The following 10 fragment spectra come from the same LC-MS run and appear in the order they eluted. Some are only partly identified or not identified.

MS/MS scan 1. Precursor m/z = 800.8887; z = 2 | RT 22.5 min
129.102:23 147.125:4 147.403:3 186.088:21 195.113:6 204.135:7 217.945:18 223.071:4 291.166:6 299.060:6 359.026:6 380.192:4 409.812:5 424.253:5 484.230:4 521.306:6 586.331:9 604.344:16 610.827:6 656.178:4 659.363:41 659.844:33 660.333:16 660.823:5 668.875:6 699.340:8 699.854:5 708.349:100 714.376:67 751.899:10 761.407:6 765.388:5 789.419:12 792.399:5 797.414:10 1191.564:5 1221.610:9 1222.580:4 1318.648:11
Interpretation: ANPPPTKT[Phospho]PPASASGK (prob. 85%) / ANPPPT[Phospho]KTPPASASGK (prob. 5%)
Same sequence; the site is what is uncertain.
Formula: C66H110N19O25P
Share of listed intensity explained: 67%
Protein match: Treacle protein (Tcof1, O08784)
Location: 692-707
Assignments for the first candidate: y1-H2O = 129.102, b2 = 186.088, PP internal = 195.113, y2 = 204.135, y3 = 291.166, b4 = 380.192, PPTK internal = 424.253, PPPTK internal = 521.306, y13-H3PO4(2+) = 610.827, y14-H3PO4(2+) = 659.363, b14(2+) = 699.340, y14(2+) = 708.349, y8 = 714.376, p-H3PO4(2+) = 751.899, b8-H3PO4 = 789.419, y9-H3PO4 = 797.414, y12 = 1221.610, y13 = 1318.648

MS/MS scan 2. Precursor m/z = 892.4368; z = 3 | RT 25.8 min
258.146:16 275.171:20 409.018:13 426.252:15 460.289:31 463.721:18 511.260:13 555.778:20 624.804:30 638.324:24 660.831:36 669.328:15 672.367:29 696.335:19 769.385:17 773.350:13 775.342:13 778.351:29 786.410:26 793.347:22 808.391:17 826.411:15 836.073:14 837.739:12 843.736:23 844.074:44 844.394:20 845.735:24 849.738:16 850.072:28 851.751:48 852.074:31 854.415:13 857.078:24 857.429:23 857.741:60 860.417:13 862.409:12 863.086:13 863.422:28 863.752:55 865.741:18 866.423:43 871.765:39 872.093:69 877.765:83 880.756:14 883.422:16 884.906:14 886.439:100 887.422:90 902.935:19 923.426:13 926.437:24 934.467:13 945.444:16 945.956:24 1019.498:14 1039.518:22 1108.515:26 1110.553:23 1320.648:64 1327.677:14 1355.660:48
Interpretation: ATPRPDSNSLASSAPATKDNPDGKQK with a sodium ion in place of a proton (+21.982 Da) (unlocalised) (prob. 40%)
Assignments: y2-NH3 = 258.146, y2 = 275.171, b4 = 426.252, y4 = 460.289, b9(2+) = 463.721, b10-H2O(2+) = 511.260, b11(2+) = 555.778, b6 = 638.324, y12(2+) = 660.831, b14-H2O(2+) = 669.328, y6 = 672.367, y7-NH3 = 769.385, y7 = 786.410, y17-H2O(2+) = 866.423, p-H2O(3+) = 886.439, y8 = 923.426, b9 = 926.437, b19(2+) = 945.444, y20(2+) = 1019.498, b10 = 1039.518, b22(2+) = 1108.515, b11 = 1110.553, y12 = 1320.648, b14 = 1355.660

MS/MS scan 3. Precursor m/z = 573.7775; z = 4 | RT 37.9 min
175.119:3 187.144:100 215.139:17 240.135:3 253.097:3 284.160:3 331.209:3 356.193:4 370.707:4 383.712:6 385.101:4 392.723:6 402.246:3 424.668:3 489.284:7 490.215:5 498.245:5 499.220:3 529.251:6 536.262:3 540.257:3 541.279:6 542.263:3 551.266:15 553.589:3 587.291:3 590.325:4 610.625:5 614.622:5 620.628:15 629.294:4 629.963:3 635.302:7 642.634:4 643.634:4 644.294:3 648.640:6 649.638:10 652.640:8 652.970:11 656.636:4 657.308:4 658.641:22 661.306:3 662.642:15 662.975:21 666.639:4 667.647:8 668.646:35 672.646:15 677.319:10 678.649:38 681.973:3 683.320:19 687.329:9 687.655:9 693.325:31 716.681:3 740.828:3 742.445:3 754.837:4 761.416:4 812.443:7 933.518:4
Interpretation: TLSSPSNRPSGEASVPPTSAVGR with a calcium ion in place of two protons (+37.947 Da); the site is not settled (prob. 40%)
Assignments: y1 = 175.119, a2 = 187.144, b2 = 215.139, b3-H2O = 284.160, y3 = 331.209, y8-H2O(2+) = 383.712, y8(2+) = 392.723, y4 = 402.246, y5 = 489.284, y6 = 590.325, y19(3+) = 635.302, b7 = 687.329, y21(3+) = 693.325, b15(2+) = 754.837

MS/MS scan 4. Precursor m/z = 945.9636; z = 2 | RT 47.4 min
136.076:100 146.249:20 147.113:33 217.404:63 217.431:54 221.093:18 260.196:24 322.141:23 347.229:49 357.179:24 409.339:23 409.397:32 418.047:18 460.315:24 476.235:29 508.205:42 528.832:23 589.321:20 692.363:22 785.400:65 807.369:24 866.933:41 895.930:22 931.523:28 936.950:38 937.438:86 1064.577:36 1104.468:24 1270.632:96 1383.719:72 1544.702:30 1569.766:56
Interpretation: TGYGEIN[Ammonia-loss]GNAGEREISLK (prob. 35%) / TGYGEINGN[Ammonia-loss]AGEREISLK (prob. 35%)
Same sequence; the site is what is uncertain.
Assignments for the first candidate: immonium Y = 136.076, y1 = 147.113, GY internal = 221.093, y2 = 260.196, b3 = 322.141, y3 = 347.229, y4 = 460.315, b5 = 508.205, y13(2+) = 692.363, y15(2+) = 785.400, b16-H2O(2+) = 807.369, y16(2+) = 866.933, y8 = 931.523, p-H2O(2+) = 936.950, p-NH3(2+) = 937.438, y12 = 1270.632, y13 = 1383.719, b15 = 1544.702, y15 = 1569.766

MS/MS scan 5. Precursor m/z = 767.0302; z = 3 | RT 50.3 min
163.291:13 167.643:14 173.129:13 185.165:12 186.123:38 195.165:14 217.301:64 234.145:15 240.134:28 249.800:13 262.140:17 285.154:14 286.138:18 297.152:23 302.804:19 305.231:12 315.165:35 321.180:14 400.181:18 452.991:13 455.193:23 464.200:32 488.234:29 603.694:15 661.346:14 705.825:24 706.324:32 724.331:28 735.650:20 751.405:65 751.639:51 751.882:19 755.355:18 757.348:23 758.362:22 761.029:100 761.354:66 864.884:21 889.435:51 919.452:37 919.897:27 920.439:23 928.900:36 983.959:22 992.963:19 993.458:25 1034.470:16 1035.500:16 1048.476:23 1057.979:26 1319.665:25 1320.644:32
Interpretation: GKEKEVDGLLTSDPMGSPVSSK + a calcium ion in place of two protons (+37.947 Da) (site open) (prob. 40%)
Assignments: b2 = 186.123, y2 = 234.145, DGL internal = 286.138, b3-H2O = 297.152, b3 = 315.165, y3 = 321.180, y7 = 661.346, b13(2+) = 705.825, b13(2+) 13C = 706.324, y15(2+) = 757.348, p-H2O(3+) = 761.029, p-NH3(3+) = 761.354, y9 = 889.435, y18-H2O(2+) = 919.897, y18(2+) = 928.900, y19-H2O(2+) = 983.959, y19(2+) = 992.963, y19(2+) 13C = 993.458, y20-H2O(2+) = 1048.476

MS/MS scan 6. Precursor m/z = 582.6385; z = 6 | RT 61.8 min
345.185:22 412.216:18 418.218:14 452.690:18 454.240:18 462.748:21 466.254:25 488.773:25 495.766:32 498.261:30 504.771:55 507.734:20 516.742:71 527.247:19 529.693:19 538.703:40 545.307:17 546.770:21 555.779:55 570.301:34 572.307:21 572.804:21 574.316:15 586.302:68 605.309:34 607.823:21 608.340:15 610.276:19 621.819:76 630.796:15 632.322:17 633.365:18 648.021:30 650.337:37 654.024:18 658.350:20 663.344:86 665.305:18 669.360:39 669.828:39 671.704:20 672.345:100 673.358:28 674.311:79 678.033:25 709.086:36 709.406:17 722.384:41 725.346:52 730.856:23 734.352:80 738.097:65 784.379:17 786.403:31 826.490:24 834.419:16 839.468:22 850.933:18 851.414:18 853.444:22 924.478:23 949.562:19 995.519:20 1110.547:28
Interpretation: RTSPQVLGHILKPGTTESGALSLDPSHIGDLQK with a calcium ion in place of two protons (+37.947 Da); the site is not settled (prob. 40%)
Assignments: b3 = 345.185, b9(2+) = 488.773, y9-H2O(2+) = 507.734, y9(2+) = 516.742, b10(2+) = 545.307, b5 = 570.301, y11(2+) = 630.796, b19(3+) = 654.024, y12-H2O(2+) = 665.305, b6 = 669.360, y12(2+) = 674.311, y13(2+) = 730.856, b8 = 839.468

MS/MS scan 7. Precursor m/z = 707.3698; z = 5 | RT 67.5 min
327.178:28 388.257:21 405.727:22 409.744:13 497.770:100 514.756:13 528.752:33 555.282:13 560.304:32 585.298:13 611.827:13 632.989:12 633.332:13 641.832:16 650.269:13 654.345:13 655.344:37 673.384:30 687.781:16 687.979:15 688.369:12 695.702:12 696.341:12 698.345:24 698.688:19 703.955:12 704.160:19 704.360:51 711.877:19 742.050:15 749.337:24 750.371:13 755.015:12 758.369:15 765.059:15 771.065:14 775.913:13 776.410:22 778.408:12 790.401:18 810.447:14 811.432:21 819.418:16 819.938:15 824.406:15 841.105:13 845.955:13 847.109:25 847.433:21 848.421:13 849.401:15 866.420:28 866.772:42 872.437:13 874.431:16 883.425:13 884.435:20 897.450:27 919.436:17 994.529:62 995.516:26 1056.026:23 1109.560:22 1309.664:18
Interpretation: RTS[Phospho]PQVLGHILKPGTTESGALSLDPSHIGDLQK (prob. 90%) / RT[Phospho]SPQVLGHILKPGTTESGALSLDPSHIGDLQK (prob. 10%)
Same sequence; the site is what is uncertain.
Formula: C150H251N44O52P
Share of listed intensity explained: 60%
Protein match: FMR1-interacting protein NUFIP2 (Nufip2, Q5F2E7)
Location: 568-600
Assignments for the first candidate: b3-H3PO4 = 327.178, y3 = 388.257, y7(2+) = 405.727, y9(2+) = 497.770, b9(2+) = 528.752, y10(2+) = 555.282, y5 = 560.304, b10(2+) = 585.298, y11(2+) = 611.827, b11-NH3(2+) = 633.332, b11(2+) = 641.832, b5 = 650.269, y12(2+) = 655.344, y6 = 673.384, p-H3PO4(5+) = 687.781, p-H3PO4(5+) 13C = 687.979, p-NH3(5+) = 703.955, p-NH3(5+) 13C = 704.160, b20(3+) = 704.360, y13(2+) = 711.877, b21(3+) = 742.050, b6 = 749.337, b22(3+) = 771.065, y15(2+) = 775.913, y15(2+) 13C = 776.410, y7 = 810.447, y16(2+) = 819.418, b24(3+) = 847.109, b8 = 919.436, y9 = 994.529, b20(2+) = 1056.026, y10 = 1109.560, y12 = 1309.664

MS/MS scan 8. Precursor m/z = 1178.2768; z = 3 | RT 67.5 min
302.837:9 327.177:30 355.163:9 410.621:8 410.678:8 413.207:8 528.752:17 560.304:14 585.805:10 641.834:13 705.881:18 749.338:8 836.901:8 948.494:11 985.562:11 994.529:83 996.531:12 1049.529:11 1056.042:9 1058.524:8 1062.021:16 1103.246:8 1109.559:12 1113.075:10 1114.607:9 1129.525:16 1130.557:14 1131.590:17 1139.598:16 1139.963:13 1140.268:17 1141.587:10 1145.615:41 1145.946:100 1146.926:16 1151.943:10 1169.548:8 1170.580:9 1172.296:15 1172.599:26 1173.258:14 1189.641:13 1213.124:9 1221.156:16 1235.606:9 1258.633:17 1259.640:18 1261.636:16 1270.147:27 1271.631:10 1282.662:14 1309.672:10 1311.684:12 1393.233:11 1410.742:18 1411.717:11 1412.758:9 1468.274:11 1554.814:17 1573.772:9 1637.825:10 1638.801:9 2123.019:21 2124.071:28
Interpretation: RTS[Phospho]PQVLGHILKPGTTESGALSLDPSHIGDLQK (prob. 85%) / RT[Phospho]SPQVLGHILKPGTTESGALSLDPSHIGDLQK (prob. 5%)
Same sequence; the site is what is uncertain.
Formula: C150H251N44O52P
Share of listed intensity explained: 53%
Protein match: FMR1-interacting protein NUFIP2 (Nufip2, Q5F2E7)
Location: 568-600
Assignments for the first candidate: b3-H3PO4 = 327.177, b9(2+) = 528.752, y5 = 560.304, b11(2+) = 641.834, b12(2+) = 705.881, b6 = 749.338, b17(2+) = 948.494, y9 = 994.529, b20(2+) = 1056.042, y21(2+) = 1062.021, y10 = 1109.559, p-H3PO4(3+) = 1145.615, p-H3PO4(3+) 13C = 1145.946, p-NH3(3+) = 1172.599, b24-H3PO4(2+) = 1221.156, b24-NH3(2+) = 1261.636, b24(2+) = 1270.147, b11 = 1282.662, y12 = 1309.672, b12 = 1410.742, y30(2+) = 1554.814, y16 = 1637.825, y21 = 2123.019

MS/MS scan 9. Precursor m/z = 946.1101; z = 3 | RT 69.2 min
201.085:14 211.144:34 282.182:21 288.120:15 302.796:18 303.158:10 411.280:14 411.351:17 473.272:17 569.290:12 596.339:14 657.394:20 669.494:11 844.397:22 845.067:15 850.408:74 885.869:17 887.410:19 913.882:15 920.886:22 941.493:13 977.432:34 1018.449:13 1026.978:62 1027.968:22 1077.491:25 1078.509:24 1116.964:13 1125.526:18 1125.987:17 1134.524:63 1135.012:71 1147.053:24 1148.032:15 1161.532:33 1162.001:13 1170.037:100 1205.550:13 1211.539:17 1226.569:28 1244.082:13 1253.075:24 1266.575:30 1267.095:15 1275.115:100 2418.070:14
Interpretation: SAEPLANTVLASETEEEGNAQALGPTAK plus a calcium ion in place of two protons (+37.947 Da), site not determined (prob. 40%)
Assignments: PL internal = 211.144, PLA internal = 282.182, b3 = 288.120, y5 = 473.272, b6 = 569.290, PLANTV internal = 596.339, y7 = 657.394, y25(3+) = 850.408, y18(2+) = 920.886, y19(2+) = 977.432, y20-NH3(2+) = 1018.449, y20(2+) = 1026.978, y21(2+) = 1077.491, y22-H2O(2+) = 1125.526, y22-NH3(2+) = 1125.987, y22(2+) = 1134.524, y23-NH3(2+) = 1161.532, y23(2+) = 1170.037, y24(2+) = 1226.569, y25-NH3(2+) = 1266.575, y25(2+) = 1275.115

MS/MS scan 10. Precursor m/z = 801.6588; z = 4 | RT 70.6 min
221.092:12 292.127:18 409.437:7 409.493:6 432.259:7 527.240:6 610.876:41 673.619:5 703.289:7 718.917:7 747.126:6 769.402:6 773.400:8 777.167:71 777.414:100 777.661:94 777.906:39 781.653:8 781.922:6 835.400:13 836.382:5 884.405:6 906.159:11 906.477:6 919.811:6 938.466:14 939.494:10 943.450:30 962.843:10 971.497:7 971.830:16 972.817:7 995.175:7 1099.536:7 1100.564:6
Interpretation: GYAVGAQPRPSANREDFS[Phospho]PERLLPLNIR (prob. 85%)
Formula: C137H220N43O44P
Share of listed intensity explained: 78%
Protein match: E3 ubiquitin-protein ligase RBBP6 (Rbbp6, P97868)
Location: 845-872
Assignments: b2 = 221.092, b3 = 292.127, y10(2+) = 610.876, y12-H3PO4(2+) = 718.917, p-H3PO4(4+) = 777.167, p-H3PO4(4+) 13C = 777.414, p-H3PO4(4+) 13C2 = 777.661, p-H3PO4(4+) 13C3 = 777.906, b16(2+) = 835.400, y24(3+) = 938.466, b18-H3PO4(2+) = 943.450, y25(3+) = 971.497, y25(3+) 13C = 971.830, b26(3+) = 972.817, y26(3+) = 995.175

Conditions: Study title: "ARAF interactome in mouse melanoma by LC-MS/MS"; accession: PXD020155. The analysed material came from Mus musculus. Sample conditions: strain: NRAS-mutated mouse melanoma cells; material: cultured melanoma cells; medium: HAM F-12 with 10% fetal bovine serum; extract: anti-ARAF immunoprecipitation, on-bead tryptic digest. Proteins were cut into peptides with trypsin. Acquired on Q Exactive HF-X with HCD.